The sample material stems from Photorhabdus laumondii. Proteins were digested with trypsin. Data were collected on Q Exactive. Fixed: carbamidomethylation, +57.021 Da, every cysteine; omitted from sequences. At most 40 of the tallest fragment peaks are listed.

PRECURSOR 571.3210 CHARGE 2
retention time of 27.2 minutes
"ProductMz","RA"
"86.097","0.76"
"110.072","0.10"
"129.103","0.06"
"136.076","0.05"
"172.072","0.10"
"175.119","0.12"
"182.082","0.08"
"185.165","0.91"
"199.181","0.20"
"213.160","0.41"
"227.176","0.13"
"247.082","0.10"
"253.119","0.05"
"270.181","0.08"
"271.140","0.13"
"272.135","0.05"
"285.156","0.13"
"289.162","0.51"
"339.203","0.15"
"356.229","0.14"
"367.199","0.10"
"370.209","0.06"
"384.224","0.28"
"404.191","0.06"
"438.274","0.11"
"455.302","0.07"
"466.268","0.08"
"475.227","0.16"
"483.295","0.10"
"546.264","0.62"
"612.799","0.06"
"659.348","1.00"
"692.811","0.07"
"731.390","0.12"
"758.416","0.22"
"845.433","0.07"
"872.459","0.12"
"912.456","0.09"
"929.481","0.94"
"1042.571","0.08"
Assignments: {"175.12": "y1 +R", "289.16": "y2 +N", "404.19": "y3 +D", "475.23": "y4 +A", "546.26": "y5 +A", "659.35": "y6 +I", "758.42": "y7 +V", "872.46": "y8 +N", "929.48": "y9 +G", "1042.57": "y10 +L", "213.16": "b2 +VL", "270.18": "b3 +G", "384.22": "b4 +N", "483.30": "b5 +V", "272.14": "y2-NH3", "912.46": "y9-NH3", "367.20": "b4-NH3", "466.27": "b5-NH3", "185.17": "a2", "356.23": "a4", "455.30": "a5", "172.07": "GN internal", "271.14": "GNV internal", "285.16": "LGN internal", "86.10": "immonium L/I"}
Call: VLGNVIAADNR
How sure: near certain
Theoretical neutral mass: 1140.6251 Da
Precursor error: +2.0 ppm
Explained intensity: 84%
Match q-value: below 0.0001
From protein: Small-conductance mechanosensitive channel (mscS, A0A6L9JPS6)
Position in protein: 204-214
Residues the ladder does not order: none